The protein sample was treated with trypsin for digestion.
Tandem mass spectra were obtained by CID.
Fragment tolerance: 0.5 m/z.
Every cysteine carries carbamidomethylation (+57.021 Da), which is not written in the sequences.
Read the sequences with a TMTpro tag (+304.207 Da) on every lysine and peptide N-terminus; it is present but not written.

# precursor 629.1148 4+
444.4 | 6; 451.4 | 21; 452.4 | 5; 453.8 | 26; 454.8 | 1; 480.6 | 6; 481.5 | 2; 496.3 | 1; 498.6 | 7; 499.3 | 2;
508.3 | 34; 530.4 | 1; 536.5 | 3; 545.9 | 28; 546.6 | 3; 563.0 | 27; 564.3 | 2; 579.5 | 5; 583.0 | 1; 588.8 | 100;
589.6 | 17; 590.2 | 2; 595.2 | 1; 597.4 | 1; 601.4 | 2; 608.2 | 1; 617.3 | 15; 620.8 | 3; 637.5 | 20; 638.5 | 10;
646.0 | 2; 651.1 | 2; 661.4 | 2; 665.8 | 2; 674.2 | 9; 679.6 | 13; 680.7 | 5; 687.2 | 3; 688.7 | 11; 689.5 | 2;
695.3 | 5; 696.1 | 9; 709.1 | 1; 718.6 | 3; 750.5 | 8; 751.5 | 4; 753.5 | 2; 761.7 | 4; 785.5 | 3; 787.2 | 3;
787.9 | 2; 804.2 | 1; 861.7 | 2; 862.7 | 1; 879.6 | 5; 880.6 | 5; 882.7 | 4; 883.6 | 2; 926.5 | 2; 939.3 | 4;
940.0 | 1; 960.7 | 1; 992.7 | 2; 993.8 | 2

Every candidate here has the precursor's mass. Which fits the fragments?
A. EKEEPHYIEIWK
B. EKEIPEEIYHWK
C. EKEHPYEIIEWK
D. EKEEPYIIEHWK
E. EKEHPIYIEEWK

The peptide is EKEEPHYIEIWK (A). Matches among the b and y ions: 17 for A, 6 for B, 11 for C, 8 for D and 7 for E.

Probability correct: 99%
Peak assignments: 451.4 -> y1 | 452.4 -> y1 isotope | 453.8 -> b6^3 | 508.3 -> b7^3 | 545.9 -> b8^3 | 563.0 -> b4^2 | 588.8 -> b9^3 | 637.5 -> y2 | 638.5 -> y2 isotope | 750.5 -> y3 | 751.5 -> y3 isotope | 879.6 -> y4 | 882.7 -> b9^2 | 939.3 -> b10^2